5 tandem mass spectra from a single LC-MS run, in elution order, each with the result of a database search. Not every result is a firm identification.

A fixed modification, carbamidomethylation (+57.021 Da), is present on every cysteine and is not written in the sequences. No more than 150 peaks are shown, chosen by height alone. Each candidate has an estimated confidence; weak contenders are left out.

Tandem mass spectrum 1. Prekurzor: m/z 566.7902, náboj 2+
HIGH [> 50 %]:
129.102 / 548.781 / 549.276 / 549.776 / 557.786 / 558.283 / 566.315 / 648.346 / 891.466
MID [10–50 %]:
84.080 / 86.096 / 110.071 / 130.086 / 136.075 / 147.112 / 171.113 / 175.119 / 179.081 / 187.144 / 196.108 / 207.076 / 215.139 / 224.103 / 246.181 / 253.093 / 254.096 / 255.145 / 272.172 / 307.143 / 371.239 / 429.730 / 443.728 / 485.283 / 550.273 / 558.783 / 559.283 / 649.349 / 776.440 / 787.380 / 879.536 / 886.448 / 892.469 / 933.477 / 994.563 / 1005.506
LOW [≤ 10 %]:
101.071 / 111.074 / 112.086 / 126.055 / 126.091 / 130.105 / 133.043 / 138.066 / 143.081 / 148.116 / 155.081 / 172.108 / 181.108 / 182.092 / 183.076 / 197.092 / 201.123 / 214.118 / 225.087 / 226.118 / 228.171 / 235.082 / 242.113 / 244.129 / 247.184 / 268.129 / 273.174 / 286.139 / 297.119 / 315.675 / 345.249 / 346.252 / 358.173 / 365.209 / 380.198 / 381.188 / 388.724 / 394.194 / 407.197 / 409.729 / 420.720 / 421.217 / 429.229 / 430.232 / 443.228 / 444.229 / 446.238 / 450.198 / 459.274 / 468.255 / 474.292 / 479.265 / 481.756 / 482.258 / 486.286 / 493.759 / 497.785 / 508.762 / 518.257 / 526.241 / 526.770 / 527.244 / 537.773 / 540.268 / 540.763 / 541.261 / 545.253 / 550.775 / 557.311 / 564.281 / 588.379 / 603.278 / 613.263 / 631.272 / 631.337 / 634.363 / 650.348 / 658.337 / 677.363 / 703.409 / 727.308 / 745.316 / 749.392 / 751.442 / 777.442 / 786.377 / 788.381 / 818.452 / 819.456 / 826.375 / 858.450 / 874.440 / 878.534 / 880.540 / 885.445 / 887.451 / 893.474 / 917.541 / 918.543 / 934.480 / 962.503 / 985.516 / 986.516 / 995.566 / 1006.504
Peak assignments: no assignments
Best hit: no reliable match

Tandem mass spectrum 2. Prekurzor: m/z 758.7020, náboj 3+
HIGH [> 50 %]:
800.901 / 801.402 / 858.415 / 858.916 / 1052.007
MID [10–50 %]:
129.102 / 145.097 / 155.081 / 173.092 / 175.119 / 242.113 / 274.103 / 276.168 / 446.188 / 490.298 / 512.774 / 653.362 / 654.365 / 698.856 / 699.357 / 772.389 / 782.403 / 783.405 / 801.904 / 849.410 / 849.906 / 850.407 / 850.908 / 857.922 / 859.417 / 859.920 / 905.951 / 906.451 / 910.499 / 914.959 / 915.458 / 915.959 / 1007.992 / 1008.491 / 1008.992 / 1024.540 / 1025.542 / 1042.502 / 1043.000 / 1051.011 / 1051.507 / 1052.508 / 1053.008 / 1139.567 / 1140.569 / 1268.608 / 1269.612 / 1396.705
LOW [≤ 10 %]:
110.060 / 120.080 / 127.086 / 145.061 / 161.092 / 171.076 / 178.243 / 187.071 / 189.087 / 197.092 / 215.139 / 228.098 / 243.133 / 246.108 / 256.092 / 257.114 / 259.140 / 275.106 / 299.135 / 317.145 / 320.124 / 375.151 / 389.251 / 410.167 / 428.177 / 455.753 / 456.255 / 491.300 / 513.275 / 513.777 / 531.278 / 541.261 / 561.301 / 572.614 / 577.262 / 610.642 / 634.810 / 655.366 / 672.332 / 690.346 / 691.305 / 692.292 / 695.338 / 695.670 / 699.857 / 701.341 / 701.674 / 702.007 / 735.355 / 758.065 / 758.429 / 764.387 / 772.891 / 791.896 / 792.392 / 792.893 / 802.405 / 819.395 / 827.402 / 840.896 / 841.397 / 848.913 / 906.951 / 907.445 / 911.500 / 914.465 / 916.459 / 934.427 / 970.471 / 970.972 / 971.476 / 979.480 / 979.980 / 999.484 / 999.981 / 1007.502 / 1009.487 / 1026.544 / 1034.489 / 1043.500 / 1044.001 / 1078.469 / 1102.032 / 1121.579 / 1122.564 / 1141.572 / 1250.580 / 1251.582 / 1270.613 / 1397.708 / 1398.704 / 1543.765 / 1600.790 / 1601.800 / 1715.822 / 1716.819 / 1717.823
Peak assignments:
  145.10 a2
  155.08 b2-H2O
  173.09 b2
  175.12 y1
  228.10 internal TSG-H2O
  242.11 b3-H2O
  246.11 internal TSG
  256.09 internal SGE-H2O
  274.10 internal SGE
  275.11 internal SGE isotope
  299.14 b4-H2O
  317.15 b4
  375.15 internal TSGE
  428.18 b5-H2O
  446.19 b5
  541.26 b6-H2O
  672.33 y17+++
  701.34 y18+++
  701.67 y18+++ isotope
  702.01 y18+++ 2nd isotope
  849.41 y14-H2O++
  849.91 y14-NH3++
  850.41 y14-NH3++ isotope
  850.91 y14-NH3++ 2nd isotope
  858.42 y14++
  858.92 y14++ isotope
  859.42 y14++ 2nd isotope
  859.92 y14++ 3rd isotope
  905.95 y15-H2O++
  906.45 y15-NH3++
  906.95 y15-NH3++ isotope
  914.96 y15++
  915.46 y15++ isotope
  915.96 y15++ 2nd isotope
  916.46 y15++ 3rd isotope
  970.47 y16-H2O++
  970.97 y16-NH3++
  971.48 y16-NH3++ isotope
  979.48 y16++
  979.98 y16++ isotope
  999.48 y17-NH3++
  999.98 y17-NH3++ isotope
  1007.99 y17++
  1008.49 y17++ isotope
  1008.99 y17++ 2nd isotope
  1009.49 y17++ 3rd isotope
  1042.50 y18-H2O++
  1043.00 y18-H2O++ isotope
  1043.50 y18-H2O++ 2nd isotope
  1044.00 y18-H2O++ 3rd isotope
  1051.51 y18++
  1052.01 y18++ isotope
  1052.51 y18++ 2nd isotope
  1053.01 y18++ 3rd isotope
  1102.03 y19++
  1715.82 y14
  1716.82 y14 isotope
  1717.82 y14 2nd isotope
Best hit: ATSGEISGYNENNKE[Methyl]YKISR (doubtful) / ATSGEISGYNE[Methyl]NNKEYKISR (doubtful)

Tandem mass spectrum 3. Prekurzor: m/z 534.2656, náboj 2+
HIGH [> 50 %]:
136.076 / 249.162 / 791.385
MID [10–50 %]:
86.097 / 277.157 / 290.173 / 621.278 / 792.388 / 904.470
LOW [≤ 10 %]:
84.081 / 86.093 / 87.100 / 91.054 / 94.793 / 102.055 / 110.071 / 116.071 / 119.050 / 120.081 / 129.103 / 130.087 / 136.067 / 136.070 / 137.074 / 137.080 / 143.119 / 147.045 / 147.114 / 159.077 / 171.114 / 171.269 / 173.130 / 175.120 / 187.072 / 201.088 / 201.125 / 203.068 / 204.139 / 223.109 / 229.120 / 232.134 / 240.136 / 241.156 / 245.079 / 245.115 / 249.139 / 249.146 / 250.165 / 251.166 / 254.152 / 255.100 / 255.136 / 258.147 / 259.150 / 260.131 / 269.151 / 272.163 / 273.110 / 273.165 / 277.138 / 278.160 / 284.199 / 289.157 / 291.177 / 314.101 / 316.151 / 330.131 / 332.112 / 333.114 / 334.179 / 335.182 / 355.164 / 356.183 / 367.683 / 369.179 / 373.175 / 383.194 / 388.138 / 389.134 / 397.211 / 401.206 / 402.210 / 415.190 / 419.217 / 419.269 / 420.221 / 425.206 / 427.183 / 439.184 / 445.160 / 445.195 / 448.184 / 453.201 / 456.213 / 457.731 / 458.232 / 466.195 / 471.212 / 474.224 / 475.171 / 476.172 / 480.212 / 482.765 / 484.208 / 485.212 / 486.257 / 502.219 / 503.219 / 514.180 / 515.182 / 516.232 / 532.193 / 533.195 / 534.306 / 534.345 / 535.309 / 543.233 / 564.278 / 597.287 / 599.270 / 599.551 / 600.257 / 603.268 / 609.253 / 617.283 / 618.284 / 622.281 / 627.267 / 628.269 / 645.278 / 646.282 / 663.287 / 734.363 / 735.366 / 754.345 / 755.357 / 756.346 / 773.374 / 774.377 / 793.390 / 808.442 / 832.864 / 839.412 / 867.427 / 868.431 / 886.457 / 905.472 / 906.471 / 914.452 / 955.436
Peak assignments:
  84.08 immonium K-NH3
  86.10 immonium L/I
  87.10 immonium L/I isotope
  102.06 immonium E
  129.10 y1-H2O
  130.09 y1-NH3
  136.08 immonium Y
  137.08 immonium Y isotope
  143.12 internal LG-CO
  147.11 y1
  171.11 internal LG
  173.13 internal LS-CO
  201.13 internal LS
  203.07 internal SD
  240.14 internal GLS-H2O
  245.08 internal DE
  245.12 internal EE[Methyl]-CO
  249.16 a2
  250.17 a2 isotope
  251.17 a2 2nd isotope
  255.10 internal EE[Methyl]-H2O
  258.15 internal GLS
  259.15 internal GLS isotope
  272.16 y2-H2O
  273.11 internal EE[Methyl]
  273.17 y2-H2O isotope
  277.16 b2
  278.16 b2 isotope
  284.20 internal LGL
  290.17 y2
  291.18 y2 isotope
  314.10 internal SDE-H2O
  316.15 internal LSD
  332.11 internal SDE
  333.11 internal SDE isotope
  334.18 b3
  335.18 b3 isotope
  367.68 y6++
  373.18 internal GLSD
  388.14 internal DEE[Methyl]
  401.21 y3-H2O
  402.21 y3-H2O isotope
  419.22 y3
  420.22 y3 isotope
  445.20 internal LSDE
  475.17 internal SDEE[Methyl]
  476.17 internal SDEE[Methyl] isotope
  516.23 y4-H2O
  603.27 y5-H2O
  621.28 y5
  622.28 y5 isotope
  734.36 y6
  735.37 y6 isotope
  773.37 y7-H2O
  774.38 y7-H2O isotope
  791.39 y7
  792.39 y7 isotope
  793.39 y7 2nd isotope
  886.46 y8-H2O
  904.47 y8
  905.47 y8 isotope
  906.47 y8 2nd isotope
Best hit: YLGLSDEE[Methyl]K (fairly confident)
Mods: methylation on E8 | Theoretical neutral mass: 1066.5183 Da | Precursor mass error: -1.5 ppm

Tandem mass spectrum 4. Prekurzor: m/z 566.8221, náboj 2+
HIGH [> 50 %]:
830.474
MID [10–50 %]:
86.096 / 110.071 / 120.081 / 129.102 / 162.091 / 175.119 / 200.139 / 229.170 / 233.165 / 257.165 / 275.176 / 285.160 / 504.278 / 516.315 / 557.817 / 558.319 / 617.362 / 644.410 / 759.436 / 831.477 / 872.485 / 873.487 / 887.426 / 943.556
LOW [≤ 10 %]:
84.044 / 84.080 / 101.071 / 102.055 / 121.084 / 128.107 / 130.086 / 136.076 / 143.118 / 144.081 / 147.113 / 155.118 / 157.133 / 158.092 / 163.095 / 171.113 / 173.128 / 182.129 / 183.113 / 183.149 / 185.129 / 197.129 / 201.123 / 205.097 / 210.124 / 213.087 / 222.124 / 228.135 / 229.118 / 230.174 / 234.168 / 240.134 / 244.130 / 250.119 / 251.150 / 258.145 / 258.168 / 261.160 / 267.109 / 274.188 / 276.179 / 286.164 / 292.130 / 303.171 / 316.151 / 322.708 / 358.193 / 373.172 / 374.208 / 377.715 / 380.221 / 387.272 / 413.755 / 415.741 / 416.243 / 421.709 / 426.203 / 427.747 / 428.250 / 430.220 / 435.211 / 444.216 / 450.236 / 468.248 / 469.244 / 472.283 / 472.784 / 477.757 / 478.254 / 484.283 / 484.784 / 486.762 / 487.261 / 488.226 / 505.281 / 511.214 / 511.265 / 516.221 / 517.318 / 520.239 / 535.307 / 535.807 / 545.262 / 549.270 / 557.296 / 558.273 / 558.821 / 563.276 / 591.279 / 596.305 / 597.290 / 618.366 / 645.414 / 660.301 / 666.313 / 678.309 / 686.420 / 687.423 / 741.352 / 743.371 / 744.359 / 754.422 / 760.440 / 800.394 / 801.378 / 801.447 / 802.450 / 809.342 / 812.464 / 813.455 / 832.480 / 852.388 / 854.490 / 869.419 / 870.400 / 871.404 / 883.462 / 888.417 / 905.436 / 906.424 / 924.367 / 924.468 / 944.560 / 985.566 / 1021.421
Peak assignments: no assignments
Best hit: no reliable match

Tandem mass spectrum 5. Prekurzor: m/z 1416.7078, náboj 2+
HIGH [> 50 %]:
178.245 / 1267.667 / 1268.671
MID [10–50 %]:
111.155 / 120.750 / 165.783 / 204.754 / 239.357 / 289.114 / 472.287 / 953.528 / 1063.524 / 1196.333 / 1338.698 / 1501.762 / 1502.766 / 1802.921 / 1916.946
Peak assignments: no assignments
Best hit: unidentified

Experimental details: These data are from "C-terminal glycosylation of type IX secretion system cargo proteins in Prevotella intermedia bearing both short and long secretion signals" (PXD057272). Taxon: Prevotella intermedia ATCC 25611 = DSM 20706. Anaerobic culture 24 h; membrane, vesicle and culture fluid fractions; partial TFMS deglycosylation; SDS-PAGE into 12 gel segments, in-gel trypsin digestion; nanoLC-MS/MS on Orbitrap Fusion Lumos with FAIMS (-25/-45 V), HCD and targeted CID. Sample details: strain: ATCC 25611; medium: brain-heart infusion and tryptic soy broth with hemin, vitamin K and cysteine; time: 24 h growth. For digestion, trypsin was used. Acquisition was done on Orbitrap Fusion Lumos.